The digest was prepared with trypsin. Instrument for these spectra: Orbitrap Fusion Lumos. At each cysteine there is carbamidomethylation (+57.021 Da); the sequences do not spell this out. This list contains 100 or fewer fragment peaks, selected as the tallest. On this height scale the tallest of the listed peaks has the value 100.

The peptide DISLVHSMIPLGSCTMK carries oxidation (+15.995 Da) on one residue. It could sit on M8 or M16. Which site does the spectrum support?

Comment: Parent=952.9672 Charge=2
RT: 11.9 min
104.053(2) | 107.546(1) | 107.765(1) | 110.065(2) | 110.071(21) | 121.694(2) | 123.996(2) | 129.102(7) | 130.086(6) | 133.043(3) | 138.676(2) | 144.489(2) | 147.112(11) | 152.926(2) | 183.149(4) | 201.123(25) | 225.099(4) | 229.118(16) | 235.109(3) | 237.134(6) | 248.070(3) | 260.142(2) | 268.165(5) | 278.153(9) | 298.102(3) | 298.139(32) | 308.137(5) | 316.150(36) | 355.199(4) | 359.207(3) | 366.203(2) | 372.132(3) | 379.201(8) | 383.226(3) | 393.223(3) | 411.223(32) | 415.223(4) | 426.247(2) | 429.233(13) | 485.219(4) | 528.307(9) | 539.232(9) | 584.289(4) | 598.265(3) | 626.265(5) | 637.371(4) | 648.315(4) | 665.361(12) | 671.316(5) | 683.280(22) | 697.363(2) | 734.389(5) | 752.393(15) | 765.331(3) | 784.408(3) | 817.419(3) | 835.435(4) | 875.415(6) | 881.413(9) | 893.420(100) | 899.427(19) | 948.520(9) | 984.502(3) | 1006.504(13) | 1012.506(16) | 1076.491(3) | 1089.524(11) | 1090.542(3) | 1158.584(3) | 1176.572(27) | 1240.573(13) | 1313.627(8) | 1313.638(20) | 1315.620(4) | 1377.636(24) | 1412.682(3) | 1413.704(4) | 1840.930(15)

Assigned site M8: DISLVHSM(+15.99)IPLGSCTMK. The ions y6 at 683.280, y8 at 893.420 and b8 at 899.427 fit M8 and not M16.

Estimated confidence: 0.99
Ion assignments: 104.05 [immonium M], 110.07 [immonium H], 129.10 [y1-H2O], 130.09 [y1-NH3], 133.04 [immonium C(cam)], 147.11 [y1], 201.12 [a2], 225.10 [int. HS], 229.12 [b2], 237.13 [int. VH], 248.07 [int. SC], 260.14 [y2-H2O], 268.17 [int. PLG], 278.15 [y2], 298.14 [b3-H2O], 316.15 [b3], 355.20 [int. PLGS], 372.13 [int. HSM(+15.99)], 379.20 [y3], 411.22 [b4-H2O], 429.23 [b4], 485.22 [int. HSM(+15.99)I], 528.31 [b5], 539.23 [y4], 626.27 [y5], 665.36 [b6], 683.28 [y6], 734.39 [b7-H2O], 752.39 [b7], 835.44 [b8-CH4SO], 875.42 [y8-H2O], 881.41 [b8-H2O], 893.42 [y8], 899.43 [b8], 948.52 [b9-CH4SO], 1006.50 [y9], 1012.51 [b9], 1176.57 [y11-CH4SO], 1240.57 [y11], 1313.63 [y12-CH4SO], 1377.64 [y12]